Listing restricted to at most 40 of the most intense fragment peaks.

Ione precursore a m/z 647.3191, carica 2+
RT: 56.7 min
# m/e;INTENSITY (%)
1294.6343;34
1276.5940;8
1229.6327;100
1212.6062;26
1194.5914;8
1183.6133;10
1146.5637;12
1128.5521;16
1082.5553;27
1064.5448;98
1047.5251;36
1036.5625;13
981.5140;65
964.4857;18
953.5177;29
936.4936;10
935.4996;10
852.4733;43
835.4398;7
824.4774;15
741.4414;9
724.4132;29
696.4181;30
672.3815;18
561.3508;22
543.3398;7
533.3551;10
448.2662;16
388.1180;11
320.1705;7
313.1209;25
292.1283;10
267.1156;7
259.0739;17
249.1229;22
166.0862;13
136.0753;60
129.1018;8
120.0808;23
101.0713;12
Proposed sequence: RYKLYQEM(ox)F, 0.99
Elemental formula: C60H88N14O16S | Calculated monoisotopic mass: 1292.6223 Da | Error: +1.0 ppm | Intensity explained: 60% | Backbone bonds with an ion: 7 of 8 | Protein's organism: Homo sapiens | Precursor neutral mass: 1292.624 Da | Order taken from the database: R1-Y2
Identified fragments:
| m/z | ion |
|---|---|
| 101.0713 | Imm-Q |
| 120.0808 | Imm-F |
| 136.0753 | Imm-Y |
| 166.0862 | y1 |
| 249.1229 | y2-CH4SO |
| 313.1209 | y2 |
| 320.1705 | b2 |
| 448.2662 | b3 |
| 533.3551 | a4 |
| 543.3398 | b4-H2O |
| 561.3508 | b4 |
| 696.4181 | a5 |
| 724.4132 | b5 |
| 824.4774 | a6 |
| 835.4398 | b6-NH3 |
| 852.4733 | b6 |
| 953.5177 | a7 |
| 964.4857 | b7-NH3 |
| 981.5140 | b7 |
| 1064.5448 | b8-CH4SO |
| 1128.5521 | b8 |

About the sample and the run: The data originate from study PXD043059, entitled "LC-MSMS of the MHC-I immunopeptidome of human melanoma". The sample under study is from Homo sapiens. The sample: extract: MHC class I immunoprecipitated peptides. Protease treatment was omitted before the peptides were measured. The instrument in this experiment was orbitrap.